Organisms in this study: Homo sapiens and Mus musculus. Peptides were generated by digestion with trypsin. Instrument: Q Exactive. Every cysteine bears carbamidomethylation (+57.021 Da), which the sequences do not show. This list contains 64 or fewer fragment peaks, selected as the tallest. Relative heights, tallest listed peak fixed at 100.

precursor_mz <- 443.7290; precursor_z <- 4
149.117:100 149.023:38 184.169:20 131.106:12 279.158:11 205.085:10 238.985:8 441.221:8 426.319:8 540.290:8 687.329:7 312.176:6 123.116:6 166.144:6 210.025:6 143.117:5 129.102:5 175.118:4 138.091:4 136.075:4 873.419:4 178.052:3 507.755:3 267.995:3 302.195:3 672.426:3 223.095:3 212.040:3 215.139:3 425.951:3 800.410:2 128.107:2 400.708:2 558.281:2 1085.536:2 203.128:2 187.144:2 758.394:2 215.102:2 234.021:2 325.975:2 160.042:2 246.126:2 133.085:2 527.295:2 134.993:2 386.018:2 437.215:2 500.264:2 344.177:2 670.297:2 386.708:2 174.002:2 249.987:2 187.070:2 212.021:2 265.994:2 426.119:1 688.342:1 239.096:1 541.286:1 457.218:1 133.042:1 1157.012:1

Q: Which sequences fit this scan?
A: {"CLRQELVDAFVEHR": 0.99}

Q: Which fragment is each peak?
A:
175.118: y1
312.176: y2
441.221: y3
540.290: y4
344.177: y5++
758.394: y6
873.419: y7
437.215: y7++
500.264: y12+++
558.281: b4
687.329: b5
800.410: b6
400.708: b6++
507.755: b8++
1085.536: b9
670.297: b5-NH3
133.042: a1
246.126: a2

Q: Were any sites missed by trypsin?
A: 1 missed: after R3.

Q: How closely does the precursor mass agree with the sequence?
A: The m/z calculates to 443.7282, so the error is +1.9 ppm.

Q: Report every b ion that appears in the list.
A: b4, b5, b6, b8 and b9.

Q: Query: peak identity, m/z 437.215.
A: The m/z 437.215 peak is y7++, meaning the last 7 residues (DAFVEHR), charge 2+.